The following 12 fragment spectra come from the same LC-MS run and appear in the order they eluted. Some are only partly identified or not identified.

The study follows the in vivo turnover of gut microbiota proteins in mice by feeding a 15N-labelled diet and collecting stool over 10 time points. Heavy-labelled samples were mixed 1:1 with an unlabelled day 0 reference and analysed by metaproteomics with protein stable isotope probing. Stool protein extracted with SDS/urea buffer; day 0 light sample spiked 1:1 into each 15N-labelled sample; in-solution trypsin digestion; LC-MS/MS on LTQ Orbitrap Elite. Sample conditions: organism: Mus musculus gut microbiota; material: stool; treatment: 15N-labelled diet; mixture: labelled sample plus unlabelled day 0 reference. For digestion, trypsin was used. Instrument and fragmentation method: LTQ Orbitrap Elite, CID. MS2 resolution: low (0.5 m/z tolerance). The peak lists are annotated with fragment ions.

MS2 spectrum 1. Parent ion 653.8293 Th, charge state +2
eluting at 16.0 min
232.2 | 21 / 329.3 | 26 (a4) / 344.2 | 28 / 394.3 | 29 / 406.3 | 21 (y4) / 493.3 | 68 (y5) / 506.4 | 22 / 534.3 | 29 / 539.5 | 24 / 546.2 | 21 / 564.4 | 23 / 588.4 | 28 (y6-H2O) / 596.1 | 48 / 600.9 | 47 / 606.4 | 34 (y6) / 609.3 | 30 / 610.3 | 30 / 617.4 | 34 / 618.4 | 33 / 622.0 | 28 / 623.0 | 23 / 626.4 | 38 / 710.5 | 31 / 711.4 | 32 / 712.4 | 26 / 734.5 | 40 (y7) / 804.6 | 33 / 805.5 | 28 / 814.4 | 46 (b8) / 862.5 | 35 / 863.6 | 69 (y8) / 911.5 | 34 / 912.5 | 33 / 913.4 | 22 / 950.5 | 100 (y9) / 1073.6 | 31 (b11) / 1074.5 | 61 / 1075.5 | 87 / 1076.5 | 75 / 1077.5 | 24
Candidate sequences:
* AADVSEQISTASK, 0.99
Modifications: none
Theoretical neutral mass: 1305.6412 Da
Precursor neutral mass: 1305.644 Da
Termini: one end was not made by the enzyme
Order taken from the database: A1-V4, T10-A11, S12-K13

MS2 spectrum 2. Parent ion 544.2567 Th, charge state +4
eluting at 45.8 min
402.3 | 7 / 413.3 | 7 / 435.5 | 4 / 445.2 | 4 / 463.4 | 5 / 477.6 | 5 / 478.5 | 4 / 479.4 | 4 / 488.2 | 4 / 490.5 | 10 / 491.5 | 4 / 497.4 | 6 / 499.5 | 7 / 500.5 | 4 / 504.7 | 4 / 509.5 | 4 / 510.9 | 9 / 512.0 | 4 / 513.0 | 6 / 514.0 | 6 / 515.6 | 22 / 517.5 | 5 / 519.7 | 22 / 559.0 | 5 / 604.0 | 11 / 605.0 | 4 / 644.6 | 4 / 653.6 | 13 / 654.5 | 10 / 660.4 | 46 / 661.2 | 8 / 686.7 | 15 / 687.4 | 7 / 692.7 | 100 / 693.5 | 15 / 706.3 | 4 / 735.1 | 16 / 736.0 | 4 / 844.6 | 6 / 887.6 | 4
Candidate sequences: unassigned
Precursor neutral mass: 2172.998 Da

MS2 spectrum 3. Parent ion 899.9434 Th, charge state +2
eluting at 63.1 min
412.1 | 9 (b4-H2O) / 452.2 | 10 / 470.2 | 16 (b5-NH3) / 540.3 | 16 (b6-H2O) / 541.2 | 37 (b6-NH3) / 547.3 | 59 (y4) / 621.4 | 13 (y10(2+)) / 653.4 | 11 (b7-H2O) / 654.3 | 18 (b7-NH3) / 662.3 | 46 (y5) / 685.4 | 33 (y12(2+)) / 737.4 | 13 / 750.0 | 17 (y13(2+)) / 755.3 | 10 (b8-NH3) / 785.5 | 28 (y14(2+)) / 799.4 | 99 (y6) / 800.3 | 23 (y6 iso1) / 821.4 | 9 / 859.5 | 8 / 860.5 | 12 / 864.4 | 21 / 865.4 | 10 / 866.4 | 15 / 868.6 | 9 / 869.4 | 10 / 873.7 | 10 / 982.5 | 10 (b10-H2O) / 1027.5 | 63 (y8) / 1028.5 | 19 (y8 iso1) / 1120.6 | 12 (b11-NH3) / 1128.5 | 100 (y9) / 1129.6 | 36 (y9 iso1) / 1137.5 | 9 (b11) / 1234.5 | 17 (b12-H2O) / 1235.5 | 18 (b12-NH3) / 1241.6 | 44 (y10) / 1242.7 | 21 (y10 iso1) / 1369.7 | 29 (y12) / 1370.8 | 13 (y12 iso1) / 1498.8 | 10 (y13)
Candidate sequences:
* QTAEGALTEVHDMLQR, 0.99
Modifications: none
Theoretical neutral mass: 1797.8679 Da
Precursor neutral mass: 1797.872 Da
Termini: one end was not made by the enzyme
Order taken from the database: Q1-T2, G5-A6, E9-V10, M13-R16

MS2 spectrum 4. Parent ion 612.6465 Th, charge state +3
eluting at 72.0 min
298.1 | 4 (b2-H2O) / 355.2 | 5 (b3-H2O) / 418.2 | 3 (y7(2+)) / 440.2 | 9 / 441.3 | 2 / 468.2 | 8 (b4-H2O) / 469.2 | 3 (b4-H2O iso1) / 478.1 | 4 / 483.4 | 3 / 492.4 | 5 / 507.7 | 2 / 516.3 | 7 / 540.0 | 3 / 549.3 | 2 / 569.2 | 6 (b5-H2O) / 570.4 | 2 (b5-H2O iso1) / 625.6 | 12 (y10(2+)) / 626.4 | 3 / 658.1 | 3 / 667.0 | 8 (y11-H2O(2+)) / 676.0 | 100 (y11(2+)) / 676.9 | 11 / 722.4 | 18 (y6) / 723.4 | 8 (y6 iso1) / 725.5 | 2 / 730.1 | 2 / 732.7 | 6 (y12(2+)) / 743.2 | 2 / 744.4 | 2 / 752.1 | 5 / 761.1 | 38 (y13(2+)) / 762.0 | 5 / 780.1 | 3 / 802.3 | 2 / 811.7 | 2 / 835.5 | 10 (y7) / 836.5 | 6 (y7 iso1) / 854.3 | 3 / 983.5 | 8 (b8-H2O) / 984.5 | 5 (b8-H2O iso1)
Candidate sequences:
* EWGLTREELDQ[Deamidated]FALK, 0.98
Modifications: deamidation on Q11
Theoretical neutral mass: 1834.9101 Da
Precursor neutral mass: 1834.918 Da
Order taken from the database: E1-W2, R6-E8, D10-K15

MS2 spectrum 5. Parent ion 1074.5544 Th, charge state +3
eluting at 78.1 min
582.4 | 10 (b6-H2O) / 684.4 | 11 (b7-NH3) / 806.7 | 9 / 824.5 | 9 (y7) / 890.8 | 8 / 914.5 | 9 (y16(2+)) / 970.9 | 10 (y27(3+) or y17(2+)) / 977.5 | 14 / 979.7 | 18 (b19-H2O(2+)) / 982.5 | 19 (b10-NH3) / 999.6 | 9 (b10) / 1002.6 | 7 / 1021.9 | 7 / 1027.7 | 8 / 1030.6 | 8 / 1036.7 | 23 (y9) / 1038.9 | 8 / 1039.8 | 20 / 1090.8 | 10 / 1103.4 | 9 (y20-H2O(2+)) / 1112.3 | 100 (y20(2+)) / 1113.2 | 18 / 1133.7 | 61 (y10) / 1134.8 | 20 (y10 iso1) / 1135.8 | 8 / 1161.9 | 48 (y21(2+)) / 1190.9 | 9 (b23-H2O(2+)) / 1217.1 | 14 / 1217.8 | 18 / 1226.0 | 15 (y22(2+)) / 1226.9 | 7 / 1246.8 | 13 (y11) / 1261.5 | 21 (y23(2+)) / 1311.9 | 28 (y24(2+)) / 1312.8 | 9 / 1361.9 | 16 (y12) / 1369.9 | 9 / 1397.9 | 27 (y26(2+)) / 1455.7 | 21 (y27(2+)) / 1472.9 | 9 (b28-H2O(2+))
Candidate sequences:
* QAIDGDTAQVGPQISEHLN[Deamidated]IPVISYAQN[Deamidated]LK, 0.60
* QAIDGDTAQVGPQISEHLN[Deamidated]IPVISYAQ[Deamidated]NLK, 0.35
Same sequence; the site is what is uncertain.
Precursor neutral mass: 3220.641 Da

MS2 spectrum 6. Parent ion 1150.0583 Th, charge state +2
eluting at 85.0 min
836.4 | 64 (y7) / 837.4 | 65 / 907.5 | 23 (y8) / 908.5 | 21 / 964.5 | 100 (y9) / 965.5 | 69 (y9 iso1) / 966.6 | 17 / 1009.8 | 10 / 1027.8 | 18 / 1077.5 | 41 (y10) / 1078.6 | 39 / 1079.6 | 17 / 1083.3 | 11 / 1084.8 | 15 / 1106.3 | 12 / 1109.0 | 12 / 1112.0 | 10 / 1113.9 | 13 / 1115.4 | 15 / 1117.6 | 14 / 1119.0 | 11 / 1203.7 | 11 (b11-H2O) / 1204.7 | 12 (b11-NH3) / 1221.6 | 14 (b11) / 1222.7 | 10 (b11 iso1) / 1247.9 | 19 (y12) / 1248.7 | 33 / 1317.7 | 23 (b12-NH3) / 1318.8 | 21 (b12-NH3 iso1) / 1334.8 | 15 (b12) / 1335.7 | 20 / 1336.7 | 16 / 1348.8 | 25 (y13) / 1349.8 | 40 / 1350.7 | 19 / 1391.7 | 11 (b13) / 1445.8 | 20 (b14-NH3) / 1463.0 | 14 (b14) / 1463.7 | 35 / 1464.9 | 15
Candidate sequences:
* EYDELNSVTGLIGAPWDAGYK selected as M+1, 0.85
Modifications: none
Theoretical neutral mass: 2297.0852 Da
Precursor neutral mass: 2298.102 Da (M+1 peak)
Order taken from the database: E1-V8, G10-L11, P15-K21

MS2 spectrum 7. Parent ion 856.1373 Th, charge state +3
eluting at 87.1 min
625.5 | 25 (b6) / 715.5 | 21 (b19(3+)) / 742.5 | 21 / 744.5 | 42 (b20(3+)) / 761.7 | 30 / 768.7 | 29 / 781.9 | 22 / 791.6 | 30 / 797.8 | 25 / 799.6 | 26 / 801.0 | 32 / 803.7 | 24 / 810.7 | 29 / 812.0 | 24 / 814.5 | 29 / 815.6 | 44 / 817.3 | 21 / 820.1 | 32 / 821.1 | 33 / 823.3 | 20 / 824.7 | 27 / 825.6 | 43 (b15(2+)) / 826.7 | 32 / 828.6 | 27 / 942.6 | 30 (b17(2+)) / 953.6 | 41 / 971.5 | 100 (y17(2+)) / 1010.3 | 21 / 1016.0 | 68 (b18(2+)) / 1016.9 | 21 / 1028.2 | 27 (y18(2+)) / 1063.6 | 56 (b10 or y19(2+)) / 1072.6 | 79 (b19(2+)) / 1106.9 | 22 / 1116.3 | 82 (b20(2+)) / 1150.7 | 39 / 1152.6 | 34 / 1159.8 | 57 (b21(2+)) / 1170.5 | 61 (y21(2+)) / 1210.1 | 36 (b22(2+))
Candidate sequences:
* LITLAIPVNKPGRFESFFLSSTE, 0.99
Modifications: none
Theoretical neutral mass: 2565.3843 Da
Precursor neutral mass: 2565.390 Da
Termini: one end was not made by the enzyme
Order taken from the database: T3-A5, P7-E15, S16-F17

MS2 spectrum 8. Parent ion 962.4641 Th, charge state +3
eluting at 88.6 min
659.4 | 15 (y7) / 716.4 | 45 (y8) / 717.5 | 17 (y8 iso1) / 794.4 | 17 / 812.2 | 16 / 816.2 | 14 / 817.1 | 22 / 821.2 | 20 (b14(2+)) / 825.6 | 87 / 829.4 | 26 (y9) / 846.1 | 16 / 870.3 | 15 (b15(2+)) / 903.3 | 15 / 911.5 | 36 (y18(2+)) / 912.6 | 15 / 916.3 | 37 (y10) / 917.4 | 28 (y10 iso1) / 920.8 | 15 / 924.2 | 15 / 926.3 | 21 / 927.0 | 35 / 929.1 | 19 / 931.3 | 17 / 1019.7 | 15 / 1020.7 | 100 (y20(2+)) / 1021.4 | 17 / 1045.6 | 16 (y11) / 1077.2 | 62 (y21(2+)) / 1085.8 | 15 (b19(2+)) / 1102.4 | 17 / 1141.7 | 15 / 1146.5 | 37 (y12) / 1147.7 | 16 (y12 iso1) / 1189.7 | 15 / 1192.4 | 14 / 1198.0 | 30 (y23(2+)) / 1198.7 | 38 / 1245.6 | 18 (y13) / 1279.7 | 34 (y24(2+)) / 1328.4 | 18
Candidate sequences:
* TPEYNQIFAGDPVWVTESLGGVGVDGR with a sodium ion in place of a proton (+21.982 Da) (unlocalised), 0.40
Precursor neutral mass: 2884.370 Da

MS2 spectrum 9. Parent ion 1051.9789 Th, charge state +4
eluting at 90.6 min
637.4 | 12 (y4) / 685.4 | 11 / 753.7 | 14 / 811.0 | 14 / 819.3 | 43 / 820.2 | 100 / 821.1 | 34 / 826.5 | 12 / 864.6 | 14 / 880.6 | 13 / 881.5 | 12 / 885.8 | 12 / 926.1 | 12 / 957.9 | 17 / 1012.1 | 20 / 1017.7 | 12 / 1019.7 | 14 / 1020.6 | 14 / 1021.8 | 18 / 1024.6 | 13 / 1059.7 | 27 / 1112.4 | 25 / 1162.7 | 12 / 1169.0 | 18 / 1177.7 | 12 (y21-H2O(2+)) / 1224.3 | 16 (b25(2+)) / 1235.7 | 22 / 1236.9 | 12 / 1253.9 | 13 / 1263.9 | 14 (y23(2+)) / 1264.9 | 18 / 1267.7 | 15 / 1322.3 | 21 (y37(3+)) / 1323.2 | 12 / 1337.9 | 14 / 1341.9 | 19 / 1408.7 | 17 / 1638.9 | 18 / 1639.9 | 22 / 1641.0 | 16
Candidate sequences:
* QLGC[Carbamidomethyl]GWAVSAPGNAYFGPGSGSIVLDDVAC[Carbamidomethyl]TGHEDYLWR with a sodium ion in place of a proton (+21.982 Da) (unlocalised), 0.40
Precursor neutral mass: 4203.886 Da

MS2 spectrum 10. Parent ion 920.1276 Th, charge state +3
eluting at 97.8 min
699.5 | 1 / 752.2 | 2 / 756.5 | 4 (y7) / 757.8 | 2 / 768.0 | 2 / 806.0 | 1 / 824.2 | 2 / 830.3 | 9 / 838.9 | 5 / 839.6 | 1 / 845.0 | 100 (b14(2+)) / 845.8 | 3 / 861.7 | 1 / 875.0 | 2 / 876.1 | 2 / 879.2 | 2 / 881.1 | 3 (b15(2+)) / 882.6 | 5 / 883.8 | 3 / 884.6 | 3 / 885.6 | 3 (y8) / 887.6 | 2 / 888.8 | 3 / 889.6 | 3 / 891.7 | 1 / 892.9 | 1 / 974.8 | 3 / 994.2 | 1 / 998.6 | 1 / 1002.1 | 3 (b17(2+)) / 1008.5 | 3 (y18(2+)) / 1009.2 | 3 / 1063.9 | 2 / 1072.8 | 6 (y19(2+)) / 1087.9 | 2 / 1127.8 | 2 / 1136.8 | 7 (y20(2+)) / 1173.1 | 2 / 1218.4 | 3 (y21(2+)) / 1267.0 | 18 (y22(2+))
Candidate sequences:
* ILPYQQGDFEALYEALEGNPVTIR and a sodium ion in place of a proton (+21.982 Da), position not fixed by the fragments, 0.40
Precursor neutral mass: 2757.361 Da

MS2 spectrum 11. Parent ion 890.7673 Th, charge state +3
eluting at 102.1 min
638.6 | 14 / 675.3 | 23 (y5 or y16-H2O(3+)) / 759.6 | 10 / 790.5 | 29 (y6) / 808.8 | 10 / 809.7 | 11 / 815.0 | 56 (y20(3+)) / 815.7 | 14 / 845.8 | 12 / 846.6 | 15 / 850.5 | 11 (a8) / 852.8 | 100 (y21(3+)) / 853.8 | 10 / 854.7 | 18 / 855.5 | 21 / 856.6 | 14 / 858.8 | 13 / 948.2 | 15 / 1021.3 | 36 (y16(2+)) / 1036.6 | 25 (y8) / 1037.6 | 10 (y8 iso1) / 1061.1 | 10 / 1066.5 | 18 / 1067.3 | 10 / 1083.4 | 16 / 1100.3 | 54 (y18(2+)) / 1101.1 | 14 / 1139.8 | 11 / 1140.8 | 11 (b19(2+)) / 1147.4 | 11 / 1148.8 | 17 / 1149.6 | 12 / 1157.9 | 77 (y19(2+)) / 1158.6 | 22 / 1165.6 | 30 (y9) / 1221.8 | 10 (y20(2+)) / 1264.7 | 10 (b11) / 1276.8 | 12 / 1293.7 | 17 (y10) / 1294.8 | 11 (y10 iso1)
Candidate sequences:
* DLKN[Deamidated]GTFTEEQIQEFVDHFIMK, 0.55
* DLKNGTFTEEQ[Deamidated]IQEFVDHFIMK, 0.15
* DLKNGTFTEEQIQ[Deamidated]EFVDHFIMK, 0.05
* DLKNGTFTEEQIQEFVDHFIMK selected as M+1, 0.05
Precursor neutral mass: 2669.280 Da

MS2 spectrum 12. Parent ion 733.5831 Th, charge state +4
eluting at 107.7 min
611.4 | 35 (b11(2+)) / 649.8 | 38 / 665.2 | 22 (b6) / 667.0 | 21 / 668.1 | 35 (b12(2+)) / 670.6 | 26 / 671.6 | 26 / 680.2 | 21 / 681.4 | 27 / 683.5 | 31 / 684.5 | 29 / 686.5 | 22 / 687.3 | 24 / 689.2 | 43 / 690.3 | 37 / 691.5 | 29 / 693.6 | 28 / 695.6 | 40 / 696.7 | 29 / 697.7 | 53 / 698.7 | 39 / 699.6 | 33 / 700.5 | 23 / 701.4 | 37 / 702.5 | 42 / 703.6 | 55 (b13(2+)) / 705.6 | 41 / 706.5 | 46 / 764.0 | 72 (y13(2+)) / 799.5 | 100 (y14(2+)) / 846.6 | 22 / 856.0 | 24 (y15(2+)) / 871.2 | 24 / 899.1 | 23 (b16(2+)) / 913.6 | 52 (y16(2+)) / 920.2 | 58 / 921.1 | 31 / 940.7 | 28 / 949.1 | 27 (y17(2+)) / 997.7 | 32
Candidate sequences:
* N[Deamidated]GEEFSKELADLADLYVC[Carbamidomethyl]DAFGSSHR, 0.80
Precursor neutral mass: 2930.303 Da